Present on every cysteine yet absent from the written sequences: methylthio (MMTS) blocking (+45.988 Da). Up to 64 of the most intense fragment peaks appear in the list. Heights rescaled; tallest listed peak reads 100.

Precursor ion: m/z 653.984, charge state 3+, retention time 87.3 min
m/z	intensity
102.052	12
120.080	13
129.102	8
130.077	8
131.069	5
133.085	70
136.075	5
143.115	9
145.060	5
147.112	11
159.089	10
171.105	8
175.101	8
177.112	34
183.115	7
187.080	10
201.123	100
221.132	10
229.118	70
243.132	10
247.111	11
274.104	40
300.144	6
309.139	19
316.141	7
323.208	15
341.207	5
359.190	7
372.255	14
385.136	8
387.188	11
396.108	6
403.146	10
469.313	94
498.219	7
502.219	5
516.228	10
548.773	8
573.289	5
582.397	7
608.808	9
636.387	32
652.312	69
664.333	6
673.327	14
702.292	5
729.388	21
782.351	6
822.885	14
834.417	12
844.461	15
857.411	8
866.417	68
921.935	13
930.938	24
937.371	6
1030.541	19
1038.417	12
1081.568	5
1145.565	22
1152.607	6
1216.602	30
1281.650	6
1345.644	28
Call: VESGEIEADWDM[Oxidation]LPPKK
Certainty: near certain, 99%
Close rivals: none
Molecular formula: C86H134N20O30S
Monoisotopic mass: 1958.9295 Da
Cleavages seen: 11 of 16
From protein: Calreticulin (crt, Q0VJ74)
Taxon: Heligmosomoides polygyrus
Neutral mass: 1958.930 Da
Order not fixed by the main ion series: S3-E5, D11-M12, P14-K16
Explained peaks:
102.052	12	?
120.080	13	?
129.102	8	y1-H2O
130.077	8	?
131.069	5	?
133.085	70	?
136.075	5	?
143.115	9	?
145.060	5	int(SG)
147.112	11	y1
159.089	10	?
171.105	8	?
175.101	8	?
177.112	34	?
183.115	7	?
187.080	10	?
201.123	100	a2
221.132	10	?
229.118	70	b2
243.132	10	int(EI)
247.111	11	?
274.104	40	int(ESG)
300.144	6	?
309.139	19	?
316.141	7	?
323.208	15	int(PPK)
341.207	5	?
359.190	7	?
372.255	14	?
385.136	8	?
387.188	11	int(SGEI)
396.108	6	?
403.146	10	int(ESGE)
469.313	94	y4
498.219	7	?
502.219	5	b5
516.228	10	?
548.773	8	?
573.289	5	y9++
582.397	7	y5
608.808	9	y10++
636.387	32	?
652.312	69	?
664.333	6	?
673.327	14	y11++
702.292	5	?
729.388	21	?
782.351	6	?
822.885	14	?
834.417	12	y15-CH4SO++
844.461	15	y7
857.411	8	y15-H2O++
866.417	68	y15++
921.935	13	y16-H2O++
930.938	24	y16++
937.371	6	?
1030.541	19	y8
1038.417	12	?
1081.568	5	y9-CH4SO
1145.565	22	y9
1152.607	6	y10-CH4SO
1216.602	30	y10
1281.650	6	y11-CH4SO
1345.644	28	y11

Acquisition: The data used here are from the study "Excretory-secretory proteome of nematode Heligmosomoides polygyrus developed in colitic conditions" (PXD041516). Source organism: Heligmosomoides polygyrus bakeri. The sample: material: excretory-secretory products; time: L4 stage (6 days post infection). Protease for the digest: trypsin. Spectrometer: LTQ Orbitrap Elite.